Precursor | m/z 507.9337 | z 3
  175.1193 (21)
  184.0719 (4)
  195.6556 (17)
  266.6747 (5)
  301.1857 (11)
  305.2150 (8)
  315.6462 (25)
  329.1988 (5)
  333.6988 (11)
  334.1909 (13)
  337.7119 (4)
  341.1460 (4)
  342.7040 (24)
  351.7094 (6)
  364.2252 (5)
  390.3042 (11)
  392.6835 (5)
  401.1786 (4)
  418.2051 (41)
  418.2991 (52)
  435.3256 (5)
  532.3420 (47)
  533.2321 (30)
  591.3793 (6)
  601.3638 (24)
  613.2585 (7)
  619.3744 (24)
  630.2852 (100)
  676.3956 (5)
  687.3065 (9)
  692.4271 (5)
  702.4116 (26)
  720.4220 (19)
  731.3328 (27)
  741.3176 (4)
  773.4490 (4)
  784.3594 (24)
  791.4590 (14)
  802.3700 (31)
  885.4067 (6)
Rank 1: [TMTpro]-INSTATPDQDR (confident, 99%)
Formula: C56[13C]7H105N17[15N]2O24
Theoretical neutral mass: 1520.7755 Da
Mass error: +2.4 ppm
Matched intensity: 82%
Protein match: STE20-like serine/threonine-protein kinase (Slk, O54988)
Organism: Mus musculus
Order not shown by the fragments: Q9-D10
Fragment assignments:
175.12	y1
305.22	intact tag
315.65	y5^2
341.15	internal PDQ
390.30	a1
392.68	y7-H2O^2
401.18	y3-NH3
418.21	y3
418.30	b1
532.34	b2
533.23	y4
591.38	a3
601.36	b3-H2O
613.26	y5-NH3
619.37	b3
630.29	y5
692.43	a4
702.41	b4-H2O
720.42	b4
731.33	y6
773.45	b5-H2O
784.36	y7-H2O
791.46	b5
802.37	y7
885.41	y8-H2O

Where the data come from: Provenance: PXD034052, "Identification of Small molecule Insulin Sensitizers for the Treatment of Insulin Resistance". Organism of origin: Mus musculus. The study develops a luminescence-based high-throughput assay for GLUT4 translocation and identifies a small-molecule insulin sensitizer that acts through Unc119 proteins, independently of PPAR. Proteomics samples were TMTpro 16-plex labelled, pooled and fractionated, so each run holds a mix of conditions. Sample conditions: multiplex: pooled TMTpro-16plex channels of mixed experimental conditions. Protein digestion was performed with trypsin. The instrument was Orbitrap Eclipse, and the fragmentation method was HCD.